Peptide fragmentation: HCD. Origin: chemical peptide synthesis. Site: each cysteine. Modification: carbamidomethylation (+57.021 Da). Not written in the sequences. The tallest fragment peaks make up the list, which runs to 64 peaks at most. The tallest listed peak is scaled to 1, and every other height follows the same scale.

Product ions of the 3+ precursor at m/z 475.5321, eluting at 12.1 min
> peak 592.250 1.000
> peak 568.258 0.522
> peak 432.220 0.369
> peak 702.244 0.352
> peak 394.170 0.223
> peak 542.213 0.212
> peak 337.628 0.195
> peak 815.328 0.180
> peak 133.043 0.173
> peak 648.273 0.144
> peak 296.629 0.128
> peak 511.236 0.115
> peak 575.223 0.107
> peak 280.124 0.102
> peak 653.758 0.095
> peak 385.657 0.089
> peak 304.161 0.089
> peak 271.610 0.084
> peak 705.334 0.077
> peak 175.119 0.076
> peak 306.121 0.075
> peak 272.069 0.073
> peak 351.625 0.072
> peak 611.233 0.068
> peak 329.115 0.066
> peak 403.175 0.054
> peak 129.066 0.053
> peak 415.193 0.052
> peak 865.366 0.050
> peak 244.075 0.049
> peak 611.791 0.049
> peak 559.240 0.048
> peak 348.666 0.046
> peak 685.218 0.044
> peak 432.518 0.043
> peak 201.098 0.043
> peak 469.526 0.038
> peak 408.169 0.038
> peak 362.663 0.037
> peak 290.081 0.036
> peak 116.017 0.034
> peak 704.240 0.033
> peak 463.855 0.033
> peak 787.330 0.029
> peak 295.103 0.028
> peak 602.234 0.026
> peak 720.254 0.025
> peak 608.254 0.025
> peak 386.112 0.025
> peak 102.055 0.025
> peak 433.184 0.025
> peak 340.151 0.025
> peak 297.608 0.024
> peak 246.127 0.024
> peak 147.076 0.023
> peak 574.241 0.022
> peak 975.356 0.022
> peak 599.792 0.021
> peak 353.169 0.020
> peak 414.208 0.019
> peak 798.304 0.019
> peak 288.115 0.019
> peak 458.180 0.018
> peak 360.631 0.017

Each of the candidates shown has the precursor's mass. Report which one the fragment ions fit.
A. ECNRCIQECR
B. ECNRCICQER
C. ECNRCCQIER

Choice B, ECNRCICQER. Number of matched b and y ions: 13 for A, 15 for B and 12 for C.

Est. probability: 0.99
Ions assigned:
102.06  a1
133.04  imm C(cam)
175.12  y1
271.61  b4-H2O++
272.07  b2-H2O
288.12  y4-NH3++
290.08  b2
296.63  y4++
304.16  y2
351.63  b5-H2O++
353.17  y5++
360.63  b5++
386.11  b3-H2O
408.17  b6-H2O++
414.21  y3-H2O
415.19  y3-NH3
432.22  y3
432.52  y9+++
433.18  y6++
469.53  precursor-H2O+++
511.24  y7++
542.21  b4-H2O
568.26  y8++
574.24  y4-H2O
575.22  y4-NH3
592.25  y4
648.27  y9++
702.24  b5-H2O
705.33  y5
720.25  b5
815.33  b6-H2O
865.37  y6
975.36  b7-H2O